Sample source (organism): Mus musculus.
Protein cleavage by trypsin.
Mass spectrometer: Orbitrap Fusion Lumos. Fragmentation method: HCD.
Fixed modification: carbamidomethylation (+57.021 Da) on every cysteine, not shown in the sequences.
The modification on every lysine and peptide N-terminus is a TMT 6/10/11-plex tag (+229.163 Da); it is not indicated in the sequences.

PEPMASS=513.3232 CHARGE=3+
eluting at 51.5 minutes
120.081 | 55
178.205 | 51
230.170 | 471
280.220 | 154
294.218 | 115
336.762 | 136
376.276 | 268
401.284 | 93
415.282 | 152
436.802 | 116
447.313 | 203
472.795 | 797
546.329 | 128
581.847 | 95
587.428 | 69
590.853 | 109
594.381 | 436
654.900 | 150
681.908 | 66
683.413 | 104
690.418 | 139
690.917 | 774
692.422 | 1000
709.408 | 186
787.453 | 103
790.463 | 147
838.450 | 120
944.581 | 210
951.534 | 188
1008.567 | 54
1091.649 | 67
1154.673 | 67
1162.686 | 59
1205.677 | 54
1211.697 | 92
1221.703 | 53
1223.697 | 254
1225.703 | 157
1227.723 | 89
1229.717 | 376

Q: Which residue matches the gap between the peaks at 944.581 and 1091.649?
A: A difference of 147.068 is observed; it matches phenylalanine (F), residue mass 147.068.

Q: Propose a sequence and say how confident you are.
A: KLEDFAK (confidence 99%)

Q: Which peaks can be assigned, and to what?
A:
m/z 376.276: y1
m/z 447.313: y2
m/z 594.381: y3
m/z 709.408: y4
m/z 838.450: y5
m/z 951.534: y6
m/z 587.428: b1
m/z 294.218: b1++
m/z 415.282: b3++
m/z 944.581: b4
m/z 472.795: b4++
m/z 1091.649: b5
m/z 546.329: b5++
m/z 1162.686: b6
m/z 581.847: b6++
m/z 120.081: Imm-F
m/z 230.170: cleaved tag

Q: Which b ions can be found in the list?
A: b1, b3, b4, b5 and b6.

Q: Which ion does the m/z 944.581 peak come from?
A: m/z 944.581 is labelled b4, which refers to the first 4 residues (KLED), charge 1+.